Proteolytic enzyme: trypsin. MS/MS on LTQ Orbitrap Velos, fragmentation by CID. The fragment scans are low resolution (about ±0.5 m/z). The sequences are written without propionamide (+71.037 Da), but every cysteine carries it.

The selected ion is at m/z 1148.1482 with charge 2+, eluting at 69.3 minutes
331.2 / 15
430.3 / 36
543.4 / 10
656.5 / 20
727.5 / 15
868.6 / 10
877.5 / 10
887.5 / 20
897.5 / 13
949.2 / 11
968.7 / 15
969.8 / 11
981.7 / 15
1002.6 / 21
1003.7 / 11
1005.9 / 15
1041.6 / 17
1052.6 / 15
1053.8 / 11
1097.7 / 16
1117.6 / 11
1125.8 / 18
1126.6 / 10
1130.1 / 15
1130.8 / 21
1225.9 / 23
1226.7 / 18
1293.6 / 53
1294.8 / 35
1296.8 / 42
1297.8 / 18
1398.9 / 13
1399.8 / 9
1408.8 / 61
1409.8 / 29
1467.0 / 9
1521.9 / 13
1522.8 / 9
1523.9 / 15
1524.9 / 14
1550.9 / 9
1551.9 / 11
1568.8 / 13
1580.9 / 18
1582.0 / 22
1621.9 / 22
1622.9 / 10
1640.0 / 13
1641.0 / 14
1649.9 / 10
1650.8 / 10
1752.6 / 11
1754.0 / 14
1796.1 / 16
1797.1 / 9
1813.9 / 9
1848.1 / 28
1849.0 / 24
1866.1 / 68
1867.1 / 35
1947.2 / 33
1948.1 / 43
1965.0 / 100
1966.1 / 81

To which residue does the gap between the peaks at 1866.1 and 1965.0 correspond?
Delta = 98.9; match: valine (V) (residue mass 99.1).

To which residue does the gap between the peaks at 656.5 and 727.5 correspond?
The residue matching the gap of 71.0 is alanine (A), residue mass 71.0.

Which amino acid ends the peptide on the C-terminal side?
Lysine, written K.

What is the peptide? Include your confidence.
TIALTGGTGGGLAQEAGLALIVPSK [99%]

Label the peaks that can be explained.
1965.0  b22
1966.1  b22 M+1
1866.1  b21
1948.1  b22-H2O M+1
1296.8  y13
430.3  y4
1867.1  b21 M+1
1947.2  b22-H2O
1848.1  b21-H2O
1225.9  y12
1582.0  y17 M+1
1621.9  b19-H2O
656.5  y6
1226.7  y12 M+1
1580.9  y17
1297.8  y13 M+1
1796.1  y20
1097.7  y11
1052.6  b13-H2O
727.5  y7
1005.9  y22++
331.2  y3
968.7  y10
1523.9  y16
1524.9  y16 M+1
1641.0  b19 M+1
1398.9  b16
1568.8  b18
897.5  y9
1640.0  b19
949.2  y21++
969.8  y10 M+1
1053.8  b13-H2O M+1
1551.9  b18-NH3
868.6  b11-H2O
1622.9  b19-H2O M+1
543.4  y5
1550.9  b18-H2O
1467.0  y15
1797.1  y20 M+1
1399.8  b16 M+1

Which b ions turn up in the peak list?
b16, b18, b19, b21 and b22.